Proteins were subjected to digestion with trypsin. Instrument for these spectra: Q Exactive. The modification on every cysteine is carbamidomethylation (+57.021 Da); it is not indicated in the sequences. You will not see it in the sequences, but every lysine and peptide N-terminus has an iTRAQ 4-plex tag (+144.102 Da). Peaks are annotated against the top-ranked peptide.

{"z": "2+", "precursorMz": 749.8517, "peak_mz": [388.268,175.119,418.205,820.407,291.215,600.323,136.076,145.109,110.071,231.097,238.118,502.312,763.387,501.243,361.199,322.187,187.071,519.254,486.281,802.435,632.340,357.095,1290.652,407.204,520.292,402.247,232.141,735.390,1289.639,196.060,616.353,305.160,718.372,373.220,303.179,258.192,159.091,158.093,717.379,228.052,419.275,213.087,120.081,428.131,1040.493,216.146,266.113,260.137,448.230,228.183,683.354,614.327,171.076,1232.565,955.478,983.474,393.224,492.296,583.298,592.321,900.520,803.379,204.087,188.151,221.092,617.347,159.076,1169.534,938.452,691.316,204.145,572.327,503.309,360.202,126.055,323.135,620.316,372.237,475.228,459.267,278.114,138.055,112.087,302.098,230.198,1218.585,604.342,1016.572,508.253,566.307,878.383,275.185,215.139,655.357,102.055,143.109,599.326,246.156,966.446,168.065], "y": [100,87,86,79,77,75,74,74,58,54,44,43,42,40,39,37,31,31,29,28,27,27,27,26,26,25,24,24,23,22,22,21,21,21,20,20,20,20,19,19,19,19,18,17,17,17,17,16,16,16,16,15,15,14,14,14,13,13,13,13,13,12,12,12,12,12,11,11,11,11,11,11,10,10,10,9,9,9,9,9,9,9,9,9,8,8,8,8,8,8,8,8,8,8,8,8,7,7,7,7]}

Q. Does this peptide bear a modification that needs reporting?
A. No, there is none to report.

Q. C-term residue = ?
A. It is proline (P).

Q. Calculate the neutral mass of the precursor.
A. 1497.689 Da, calculated as (m/z − 1.00728) × 2.

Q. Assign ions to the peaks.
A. 231.097 [y2 +DP]; 258.192 [b1 +I]; 372.237 [b2 +N]; 486.281 [b3 +N]; 600.323 [b4 +N]; 763.387 [b5 +Y]; 820.407 [b6 +G]; 983.474 [b7 +Y]; 1040.493 [b8 +G]; 1169.534 [b9 +E]; 213.087 [y2-H2O]; 583.298 [b4-NH3]; 803.379 [b6-NH3]; 966.446 [b7-NH3]; 230.198 [a1]; 572.327 [a4]; 735.390 [a5]; 955.478 [a7]; 278.114 [int. GYG]; 102.055 [imm E]; 136.076 [imm Y]; 145.109 [tag ion]

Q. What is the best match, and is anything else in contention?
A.
* INNNYGYGEVDP: 0.99

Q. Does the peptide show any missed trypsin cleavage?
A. No missed cleavages.

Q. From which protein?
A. L-amino-acid oxidase (Il4i1, O09046), residues 502 to 513.

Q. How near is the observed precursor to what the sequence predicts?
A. Expected m/z 749.8502; deviation +2.1 ppm.